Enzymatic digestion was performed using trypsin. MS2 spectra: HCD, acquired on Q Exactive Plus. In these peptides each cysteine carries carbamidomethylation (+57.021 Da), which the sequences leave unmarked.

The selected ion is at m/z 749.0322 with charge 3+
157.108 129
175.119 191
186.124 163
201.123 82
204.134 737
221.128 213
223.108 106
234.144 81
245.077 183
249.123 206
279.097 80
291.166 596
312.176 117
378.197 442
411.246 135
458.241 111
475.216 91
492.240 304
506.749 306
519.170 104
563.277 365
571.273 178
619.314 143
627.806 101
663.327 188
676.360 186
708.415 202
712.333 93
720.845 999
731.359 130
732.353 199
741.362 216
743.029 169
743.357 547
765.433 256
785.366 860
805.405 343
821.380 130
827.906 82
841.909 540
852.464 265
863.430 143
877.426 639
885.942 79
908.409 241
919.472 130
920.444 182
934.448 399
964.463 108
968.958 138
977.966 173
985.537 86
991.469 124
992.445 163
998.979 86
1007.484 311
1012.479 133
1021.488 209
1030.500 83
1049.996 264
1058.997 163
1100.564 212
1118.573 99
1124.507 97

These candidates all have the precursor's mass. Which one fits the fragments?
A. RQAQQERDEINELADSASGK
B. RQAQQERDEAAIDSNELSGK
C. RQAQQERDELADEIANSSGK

Chosen: C (RQAQQERDELADEIANSSGK). b and y ions with a match: 12 for A, 9 for B and 22 for C.

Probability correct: 99%
Peak identities: 720.845 -> b12++, 785.366 -> b13++, 204.134 -> y2, 877.426 -> b15++, 291.166 -> y3, 743.357 -> p-NH3+++, 841.909 -> b14++, 378.197 -> y4, 934.448 -> b16++, 563.277 -> y6, 805.405 -> y8, 506.749 -> b8++, 492.240 -> y5, 1049.996 -> b19++, 741.362 -> b6, 1021.488 -> b18++, 663.327 -> b11++, 676.360 -> y7, 245.077 -> DE internal, 571.273 -> b9++, 977.966 -> b17++, 743.029 -> p-H2O+++, 186.124 -> y2-H2O, 968.958 -> b17-H2O++, 1012.479 -> b8, 991.469 -> y10, 627.806 -> b10++, 1124.507 -> b9-NH3, 712.333 -> b12-NH3++, 475.216 -> y5-NH3